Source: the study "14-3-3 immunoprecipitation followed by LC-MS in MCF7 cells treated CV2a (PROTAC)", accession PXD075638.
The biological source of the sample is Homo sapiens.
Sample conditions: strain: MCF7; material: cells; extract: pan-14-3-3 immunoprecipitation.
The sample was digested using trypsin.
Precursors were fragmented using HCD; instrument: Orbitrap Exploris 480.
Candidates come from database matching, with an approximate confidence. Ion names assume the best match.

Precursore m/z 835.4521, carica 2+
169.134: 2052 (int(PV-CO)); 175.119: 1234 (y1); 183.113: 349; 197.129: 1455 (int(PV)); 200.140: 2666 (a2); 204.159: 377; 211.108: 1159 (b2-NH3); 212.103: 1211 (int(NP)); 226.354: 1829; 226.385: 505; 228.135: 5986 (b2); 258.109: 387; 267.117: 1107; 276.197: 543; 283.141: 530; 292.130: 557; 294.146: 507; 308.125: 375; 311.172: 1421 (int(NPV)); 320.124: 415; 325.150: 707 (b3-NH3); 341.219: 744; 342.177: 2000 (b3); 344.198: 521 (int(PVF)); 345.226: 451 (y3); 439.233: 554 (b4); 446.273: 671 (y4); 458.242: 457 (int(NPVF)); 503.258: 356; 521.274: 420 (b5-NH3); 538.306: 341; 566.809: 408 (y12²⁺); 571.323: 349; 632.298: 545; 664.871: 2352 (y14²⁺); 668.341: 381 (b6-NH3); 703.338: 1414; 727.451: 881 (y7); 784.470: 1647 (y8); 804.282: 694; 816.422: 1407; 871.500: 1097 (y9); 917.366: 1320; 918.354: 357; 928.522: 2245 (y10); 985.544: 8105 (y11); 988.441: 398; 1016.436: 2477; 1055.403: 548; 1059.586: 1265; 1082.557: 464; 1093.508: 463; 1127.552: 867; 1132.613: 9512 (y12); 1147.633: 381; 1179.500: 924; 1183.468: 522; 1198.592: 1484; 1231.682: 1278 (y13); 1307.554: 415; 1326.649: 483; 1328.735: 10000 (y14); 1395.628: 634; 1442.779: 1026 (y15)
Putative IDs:
  NLNPVFGGSGPALTGLR | firm
PTMs: none; Formula: C74H120N22O22; Mass error: -3.1 ppm; Matched intensity: 70%; Bond coverage: 12 of 16; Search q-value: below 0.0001; Organism: Homo sapiens; Observed mass: 1668.890 Da; Stretches of unproven order: N1-L2, P11-L13, G15-L16